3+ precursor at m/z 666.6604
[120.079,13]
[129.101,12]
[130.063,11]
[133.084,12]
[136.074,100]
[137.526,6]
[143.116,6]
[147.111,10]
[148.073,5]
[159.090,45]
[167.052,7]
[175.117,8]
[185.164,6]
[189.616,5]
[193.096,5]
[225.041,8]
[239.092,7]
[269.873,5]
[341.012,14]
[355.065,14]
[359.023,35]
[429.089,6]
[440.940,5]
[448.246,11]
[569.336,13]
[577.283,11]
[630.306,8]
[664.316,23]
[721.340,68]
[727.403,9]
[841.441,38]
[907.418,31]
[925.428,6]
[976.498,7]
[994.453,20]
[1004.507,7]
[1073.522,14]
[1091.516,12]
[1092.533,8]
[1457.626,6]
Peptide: ALRLDTGNYSWGSEATTR (99%)
Molecular formula: C85H132N26O30 | Calculated mass: 1996.9603 Da | Precursor error: -0.4 ppm | Bonds covered: 10 of 17 | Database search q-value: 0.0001 | From protein: Small ribosomal subunit protein eS8z (RPS8A, Q93VG5) | Location: 58-75 | Taxon: Arabidopsis thaliana | Measured neutral mass: 1996.959 Da | Residues whose order the peaks leave open: A1-D5, T6-G7, A15-T17
What each peak is:
- y(1), 175.117
- y(4), 448.246
- y(5), 577.283
- y(6), 664.316
- y(7), 721.340
- y(8), 907.418
- y(9), 994.453
- b(5), 569.336
- b(7), 727.403
- b(8), 841.441
- b(9), 1004.507
- b(10)-H2O, 1073.522
- b(11)-H2O++, 630.306
- imm Y, 136.074
- imm W, 159.090

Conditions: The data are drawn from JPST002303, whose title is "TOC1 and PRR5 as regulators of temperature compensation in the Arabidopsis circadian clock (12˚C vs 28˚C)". The sample material stems from Arabidopsis thaliana. Digestion protease: trypsin. Instrument: Orbitrap Exploris 480, HCD.